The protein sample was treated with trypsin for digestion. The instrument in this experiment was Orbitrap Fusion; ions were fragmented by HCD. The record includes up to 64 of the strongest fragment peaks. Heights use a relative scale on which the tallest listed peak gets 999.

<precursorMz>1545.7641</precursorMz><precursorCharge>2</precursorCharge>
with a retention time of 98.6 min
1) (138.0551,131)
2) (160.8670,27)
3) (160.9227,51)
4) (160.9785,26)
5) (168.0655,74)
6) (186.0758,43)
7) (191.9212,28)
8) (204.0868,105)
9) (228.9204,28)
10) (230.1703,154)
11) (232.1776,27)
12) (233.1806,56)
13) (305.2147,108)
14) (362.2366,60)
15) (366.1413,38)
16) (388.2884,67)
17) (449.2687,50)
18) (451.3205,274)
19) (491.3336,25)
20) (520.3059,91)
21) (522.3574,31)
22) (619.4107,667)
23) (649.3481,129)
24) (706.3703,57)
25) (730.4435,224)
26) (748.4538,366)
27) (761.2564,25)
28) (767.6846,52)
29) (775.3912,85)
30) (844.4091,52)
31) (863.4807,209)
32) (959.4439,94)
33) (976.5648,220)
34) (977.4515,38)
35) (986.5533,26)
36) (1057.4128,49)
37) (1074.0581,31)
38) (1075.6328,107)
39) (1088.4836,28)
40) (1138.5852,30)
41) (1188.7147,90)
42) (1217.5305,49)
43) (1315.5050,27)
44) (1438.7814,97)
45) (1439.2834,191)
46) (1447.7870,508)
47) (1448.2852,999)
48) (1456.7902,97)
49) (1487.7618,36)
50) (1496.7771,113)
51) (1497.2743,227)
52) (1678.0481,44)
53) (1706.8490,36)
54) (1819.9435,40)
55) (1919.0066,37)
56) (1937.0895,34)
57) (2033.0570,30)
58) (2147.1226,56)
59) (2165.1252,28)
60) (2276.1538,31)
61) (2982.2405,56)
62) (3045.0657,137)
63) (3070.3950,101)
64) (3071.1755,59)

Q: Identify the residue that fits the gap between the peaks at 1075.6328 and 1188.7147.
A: A gap of 113.0819 fits leucine or isoleucine (L/I), residue mass 113.0841.

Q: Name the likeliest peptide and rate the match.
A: {"(tmtpro)-GSAEGS(ph)S(ph)DEEGK(tmtpro)LVIDEPAK(tmtpro)": "99%"}

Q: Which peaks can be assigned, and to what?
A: intact tag 305.2147, b(1) 362.2366, b(2) 449.2687, y(1) 451.3205, b(3) 520.3059, y(2) 522.3574, y(3) 619.4107, b(4) 649.3481, b(5) 706.3703, y(4)-H2O 730.4435, y(4) 748.4538, b(6)-H3PO4 775.3912, y(5) 863.4807, y(6) 976.5648, b(8)-H3PO4 1057.4128, y(7) 1075.6328, y(8) 1188.7147, b(10)-H3PO4 1315.5050, parent-H3PO4^2+ 1496.7771, parent-H3PO4^2+ isotope 1497.2743, y(10) 1678.0481

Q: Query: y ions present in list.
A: y1, y2, y3, y4, y5, y6, y7, y8 and y10.

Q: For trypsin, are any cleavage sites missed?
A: Yes, 1; the enzyme did not cut after K12.

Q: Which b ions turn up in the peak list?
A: b1, b2, b3, b4 and b5.